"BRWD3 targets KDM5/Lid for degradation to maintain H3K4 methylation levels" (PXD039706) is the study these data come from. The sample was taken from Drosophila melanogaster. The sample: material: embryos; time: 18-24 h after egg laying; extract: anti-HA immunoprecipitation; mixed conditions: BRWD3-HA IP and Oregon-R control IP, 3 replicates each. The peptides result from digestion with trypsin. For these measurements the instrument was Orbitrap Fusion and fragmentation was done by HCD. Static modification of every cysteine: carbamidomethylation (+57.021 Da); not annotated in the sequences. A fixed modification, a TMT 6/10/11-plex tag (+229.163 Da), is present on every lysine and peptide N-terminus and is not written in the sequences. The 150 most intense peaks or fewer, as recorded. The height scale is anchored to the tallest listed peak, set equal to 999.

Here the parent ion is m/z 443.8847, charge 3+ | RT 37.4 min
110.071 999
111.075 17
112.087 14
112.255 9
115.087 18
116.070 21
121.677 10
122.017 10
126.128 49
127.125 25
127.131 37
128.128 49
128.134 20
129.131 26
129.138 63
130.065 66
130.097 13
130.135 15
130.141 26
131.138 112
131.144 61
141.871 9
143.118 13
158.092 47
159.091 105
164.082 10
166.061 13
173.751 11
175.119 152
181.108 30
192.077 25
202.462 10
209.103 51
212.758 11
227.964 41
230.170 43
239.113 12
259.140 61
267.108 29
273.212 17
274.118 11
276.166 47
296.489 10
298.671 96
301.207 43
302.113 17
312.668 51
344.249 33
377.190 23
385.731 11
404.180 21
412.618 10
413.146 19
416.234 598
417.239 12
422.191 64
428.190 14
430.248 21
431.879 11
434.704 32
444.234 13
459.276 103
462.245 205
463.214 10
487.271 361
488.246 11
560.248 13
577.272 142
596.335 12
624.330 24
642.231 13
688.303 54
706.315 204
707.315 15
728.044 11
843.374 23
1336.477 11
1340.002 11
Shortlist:
* ADAHEDWTR	secure
Modified residues: only the fixed ones; Monoisotopic mass: 1328.6312 Da; Error: +0.8 ppm; Bond coverage: 8 of 8; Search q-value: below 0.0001; Protein match: Alpha-actinin, sarcomeric (Actn, P18091); Species: Drosophila melanogaster
Assigned peaks: 110.07 is immonium H, 111.08 is immonium H+i, 112.09 is immonium R-NH3, 126.13 is tag reporter, 127.13 is tag reporter, 127.13 is tag reporter, 128.13 is tag reporter, 128.13 is tag reporter, 129.13 is tag reporter, 129.14 is tag reporter, 130.14 is tag reporter, 130.14 is tag reporter, 131.14 is tag reporter, 131.14 is tag reporter, 158.09 is y1-NH3, 159.09 is immonium W, 175.12 is y1, 181.11 is internal-AH-CO, 209.10 is internal-AH, 230.17 is intact tag, 239.11 is internal-HE-CO, 259.14 is y2-NH3, 267.11 is internal-HE, 273.21 is a1, 274.12 is internal-DW-CO, 276.17 is y2, 301.21 is b1, 302.11 is internal-DW, 312.67 is b4²⁺, 377.19 is b5²⁺, 416.23 is b2, 417.24 is b2+i, 422.19 is y6²⁺, 434.70 is b6²⁺, 444.23 is y3-H2O, 459.28 is a3, 462.25 is y3, 487.27 is b3, 560.25 is y4-NH3, 577.27 is y4, 596.34 is a4, 624.33 is b4, 688.30 is y5-H2O, 706.32 is y5, 707.32 is y5+i, 843.37 is y6